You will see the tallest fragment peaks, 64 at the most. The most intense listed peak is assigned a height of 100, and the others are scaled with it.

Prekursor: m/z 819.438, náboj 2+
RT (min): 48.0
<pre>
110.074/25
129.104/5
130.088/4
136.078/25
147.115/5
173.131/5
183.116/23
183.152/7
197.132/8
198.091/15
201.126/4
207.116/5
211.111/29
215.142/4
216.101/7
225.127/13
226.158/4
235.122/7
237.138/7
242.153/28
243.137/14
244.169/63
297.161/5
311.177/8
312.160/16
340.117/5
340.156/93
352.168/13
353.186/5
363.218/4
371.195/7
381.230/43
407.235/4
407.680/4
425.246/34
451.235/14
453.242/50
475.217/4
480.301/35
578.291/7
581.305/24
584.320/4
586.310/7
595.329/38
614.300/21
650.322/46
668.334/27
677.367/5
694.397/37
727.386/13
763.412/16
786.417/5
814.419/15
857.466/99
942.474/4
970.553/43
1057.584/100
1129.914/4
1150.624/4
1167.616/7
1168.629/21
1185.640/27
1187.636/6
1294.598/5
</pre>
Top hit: [Gln->pyro-Glu]-QVELQSLYVDVHPK
How sure: 99%
Mods: cyclisation to pyroglutamate on the N-terminus
Theoretical neutral mass: 1636.8461 Da
Protein: Fc receptor-like protein 4 (FCRL4, Q96PJ5)
Position in protein: 444-457
Taxon: Homo sapiens
Observed mass: 1636.861 Da
Order not fixed by the main ion series: Q1-V2
Ions assigned:
110.074	immonium H
129.104	y1-H2O
130.088	y1-NH3
136.078	immonium Y
147.115	y1
173.131	int SL-CO
183.116	a2
198.091	int QS-H2O
201.126	int SL
211.111	b2
215.142	int EL-CO
216.101	int QS
225.127	int EL-H2O
226.158	y2-H2O
235.122	int HP
237.138	int VH
242.153	int LQ
243.137	int EL
244.169	y2
312.160	a3
340.156	b3
352.168	int DVH
353.186	int ELQ-H2O
363.218	y3-H2O
371.195	int ELQ
381.230	y3
425.246	a4
451.235	int VDVH
453.242	b4
480.301	y4
581.305	b5
584.320	y10-H2O^2
595.329	y5
650.322	b6-H2O
668.334	b6
677.367	y6-NH3
694.397	y6
763.412	b7-H2O
857.466	y7
970.553	y8
1057.584	y9
1185.640	y10

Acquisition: The specimen is from Homo sapiens. The method of fragmentation was HCD.